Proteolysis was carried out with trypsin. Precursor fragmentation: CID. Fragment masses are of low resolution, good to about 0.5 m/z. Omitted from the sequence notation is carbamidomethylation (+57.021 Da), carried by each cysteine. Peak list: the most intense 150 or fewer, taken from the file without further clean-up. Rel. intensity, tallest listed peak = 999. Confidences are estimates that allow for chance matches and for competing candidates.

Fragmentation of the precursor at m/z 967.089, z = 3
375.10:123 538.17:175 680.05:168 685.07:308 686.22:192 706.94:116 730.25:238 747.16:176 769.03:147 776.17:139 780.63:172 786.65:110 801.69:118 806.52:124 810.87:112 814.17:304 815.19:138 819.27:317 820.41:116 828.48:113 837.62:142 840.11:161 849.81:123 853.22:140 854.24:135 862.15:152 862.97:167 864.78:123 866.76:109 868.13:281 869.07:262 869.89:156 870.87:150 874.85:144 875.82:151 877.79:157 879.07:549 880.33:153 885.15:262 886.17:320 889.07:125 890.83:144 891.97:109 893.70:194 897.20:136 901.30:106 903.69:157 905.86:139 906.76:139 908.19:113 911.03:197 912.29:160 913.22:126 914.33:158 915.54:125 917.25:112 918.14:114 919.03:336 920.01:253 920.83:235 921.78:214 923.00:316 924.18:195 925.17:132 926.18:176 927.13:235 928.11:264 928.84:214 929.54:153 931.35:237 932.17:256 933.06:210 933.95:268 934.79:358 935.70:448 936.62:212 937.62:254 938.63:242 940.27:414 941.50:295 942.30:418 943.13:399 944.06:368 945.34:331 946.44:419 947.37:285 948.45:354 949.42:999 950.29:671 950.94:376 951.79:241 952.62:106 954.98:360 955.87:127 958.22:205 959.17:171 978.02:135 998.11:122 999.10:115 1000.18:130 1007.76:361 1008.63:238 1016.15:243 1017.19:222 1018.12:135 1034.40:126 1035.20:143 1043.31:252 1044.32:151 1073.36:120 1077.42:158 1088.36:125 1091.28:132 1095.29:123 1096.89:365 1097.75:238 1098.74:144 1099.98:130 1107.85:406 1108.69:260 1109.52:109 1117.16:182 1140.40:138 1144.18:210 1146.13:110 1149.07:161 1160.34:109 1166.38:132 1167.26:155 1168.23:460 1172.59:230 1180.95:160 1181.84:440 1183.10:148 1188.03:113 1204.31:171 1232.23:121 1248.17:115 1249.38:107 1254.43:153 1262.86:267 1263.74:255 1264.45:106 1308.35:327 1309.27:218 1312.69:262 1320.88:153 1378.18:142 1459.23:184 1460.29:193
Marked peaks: 375.10 is y3 | 538.17 is y4 | 685.07 is y5 | 814.17 is y6 | 815.19 is y6 isotope | 917.25 is b8 | 942.30 is b16^2 | 1007.76 is b17^2 | 1096.89 is y18^2 | 1107.85 is b19^2 | 1181.84 is b20^2
Peptide matches: {"DCGM(ox)NLPIAHVEESWQMAEFYNNK": "strong"}
Modifications: oxidation on M4 | Formula: C125H183N33O41S3 | Calculated monoisotopic mass: 2898.2411 Da | Explained intensity: 10% | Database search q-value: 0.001 | Observed mass: 2898.245 Da | Order not fixed by the main ion series: D1-L6, P7-I8, A9-Q16, N22-K24